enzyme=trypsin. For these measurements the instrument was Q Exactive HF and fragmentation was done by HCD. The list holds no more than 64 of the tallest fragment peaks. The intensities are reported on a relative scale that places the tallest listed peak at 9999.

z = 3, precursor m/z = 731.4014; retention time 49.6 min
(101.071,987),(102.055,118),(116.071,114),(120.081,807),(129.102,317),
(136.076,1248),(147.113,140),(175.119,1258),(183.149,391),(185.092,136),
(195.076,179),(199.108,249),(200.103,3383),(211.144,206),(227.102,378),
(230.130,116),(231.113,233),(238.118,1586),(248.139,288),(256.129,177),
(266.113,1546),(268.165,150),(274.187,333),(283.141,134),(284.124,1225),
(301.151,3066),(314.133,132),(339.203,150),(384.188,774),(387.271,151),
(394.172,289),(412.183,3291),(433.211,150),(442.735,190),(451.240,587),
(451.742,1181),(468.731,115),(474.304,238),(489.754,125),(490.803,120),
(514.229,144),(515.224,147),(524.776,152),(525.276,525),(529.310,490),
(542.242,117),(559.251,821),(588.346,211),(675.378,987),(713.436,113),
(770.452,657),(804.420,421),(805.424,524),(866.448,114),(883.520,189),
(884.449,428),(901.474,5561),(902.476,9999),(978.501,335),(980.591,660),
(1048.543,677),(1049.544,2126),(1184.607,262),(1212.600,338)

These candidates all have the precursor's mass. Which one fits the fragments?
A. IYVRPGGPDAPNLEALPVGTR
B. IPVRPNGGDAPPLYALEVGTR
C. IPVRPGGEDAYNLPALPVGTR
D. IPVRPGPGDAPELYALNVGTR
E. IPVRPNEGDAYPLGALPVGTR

Chosen: E (IPVRPNEGDAYPLGALPVGTR). Counting the matched b and y ions gives 3 for A, 3 for B, 5 for C, 2 for D and 13 for E.

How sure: 0.99
Assigned peaks:
1049.54	b(10)+
175.12	y(1)+
136.08	imm Y
980.59	y(10)+
770.45	y(8)+
525.28	b(10)++
529.31	y(5)+
183.15	a(2)+
1212.60	b(11)+
978.50	b(9)+
1184.61	a(11)+
211.14	b(2)+
339.20	b(6)++
489.75	b(9)++
490.80	y(10)++
102.06	imm E
713.44	y(7)+